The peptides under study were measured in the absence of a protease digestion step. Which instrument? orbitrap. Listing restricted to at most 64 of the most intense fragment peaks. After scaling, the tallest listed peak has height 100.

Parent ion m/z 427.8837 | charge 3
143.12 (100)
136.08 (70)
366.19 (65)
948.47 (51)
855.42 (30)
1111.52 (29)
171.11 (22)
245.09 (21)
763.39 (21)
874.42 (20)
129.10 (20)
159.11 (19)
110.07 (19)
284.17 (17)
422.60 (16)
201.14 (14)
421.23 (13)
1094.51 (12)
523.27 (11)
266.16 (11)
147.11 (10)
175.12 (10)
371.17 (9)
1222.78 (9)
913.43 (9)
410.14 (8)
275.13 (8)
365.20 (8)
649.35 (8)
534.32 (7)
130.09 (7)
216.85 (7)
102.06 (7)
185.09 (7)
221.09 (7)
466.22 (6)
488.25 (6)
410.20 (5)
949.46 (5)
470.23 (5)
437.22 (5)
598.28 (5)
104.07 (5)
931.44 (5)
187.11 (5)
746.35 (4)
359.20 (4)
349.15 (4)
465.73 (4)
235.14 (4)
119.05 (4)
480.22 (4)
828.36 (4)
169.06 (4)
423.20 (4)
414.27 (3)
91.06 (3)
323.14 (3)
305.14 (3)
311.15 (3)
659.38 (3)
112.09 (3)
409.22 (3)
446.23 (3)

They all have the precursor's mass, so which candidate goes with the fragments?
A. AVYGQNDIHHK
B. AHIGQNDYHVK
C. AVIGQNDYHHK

Answer: A
b and y ions with a match: 10 for A, 1 for B and 5 for C.

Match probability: 99%
Labelled peaks: 110.07 immonium H, 129.10 y1-H2O, 130.09 y1-NH3, 136.08 immonium Y, 143.12 a2, 147.11 y1, 171.11 b2, 221.09 int(YG), 266.16 y2-H2O, 275.13 int(HH), 284.17 y2, 349.15 int(YGQ), 421.23 y3, 437.22 y7-H2O^2, 446.23 y7^2, 465.73 y8-H2O^2, 466.22 y8-NH3^2, 480.22 int(NDIH), 534.32 y4, 649.35 y5, 763.39 y6, 874.42 y7-NH3, 931.44 y8-NH3, 948.47 y8, 1094.51 y9-NH3, 1111.52 y9